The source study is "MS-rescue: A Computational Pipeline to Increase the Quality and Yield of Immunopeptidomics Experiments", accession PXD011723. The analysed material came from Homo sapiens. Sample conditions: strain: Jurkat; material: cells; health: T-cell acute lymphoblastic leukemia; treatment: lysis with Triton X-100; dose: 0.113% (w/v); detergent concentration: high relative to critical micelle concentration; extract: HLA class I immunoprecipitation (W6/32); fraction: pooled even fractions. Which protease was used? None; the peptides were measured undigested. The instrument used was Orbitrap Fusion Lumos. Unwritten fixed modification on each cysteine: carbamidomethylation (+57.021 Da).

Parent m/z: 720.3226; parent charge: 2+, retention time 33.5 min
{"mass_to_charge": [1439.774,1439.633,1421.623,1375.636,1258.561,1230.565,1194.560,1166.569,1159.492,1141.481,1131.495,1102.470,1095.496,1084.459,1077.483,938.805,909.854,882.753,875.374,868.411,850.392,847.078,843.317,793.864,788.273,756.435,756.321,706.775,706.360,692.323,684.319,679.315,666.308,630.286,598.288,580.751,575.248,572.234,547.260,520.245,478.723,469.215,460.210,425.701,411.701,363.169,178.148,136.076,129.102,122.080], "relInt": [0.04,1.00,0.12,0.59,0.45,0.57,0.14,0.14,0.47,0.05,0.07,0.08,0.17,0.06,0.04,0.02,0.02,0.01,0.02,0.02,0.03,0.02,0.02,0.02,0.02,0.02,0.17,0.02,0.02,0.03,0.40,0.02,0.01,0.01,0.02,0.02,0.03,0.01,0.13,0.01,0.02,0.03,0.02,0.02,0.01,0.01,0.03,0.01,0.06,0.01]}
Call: FRQDHPSSM[+15.9949]GVY (99%)
Precursor error: +0.5 ppm | Share of listed intensity explained: 75% | Cleavages seen: 6 of 11 | From protein: RNA-binding protein EWS (EWSR1, Q01844) | Residues: 267-278 | Species: Homo sapiens | Precursor neutral mass: 1438.631 Da
Interpreted peaks: 1439.633 p; 1230.565 a11; 1159.492 b10; 1258.561 b11; 684.319 b5; 1095.496 b10-CH4SO; 756.321 y7; 1194.560 b11-CH4SO; 547.260 b4; 1102.470 b9; 1131.495 a10; 1084.459 b9-H2O; 1141.481 b10-H2O; 692.323 y7-CH4SO; 469.215 b8-H2O^2+; 575.248 int PSSM[+15.9949]GV; 850.392 b7-H2O; 868.411 b7; 425.701 b7-H2O^2+; 875.374 y8-H2O; 666.308 b5-H2O; 572.234 y5; 136.076 imm. Y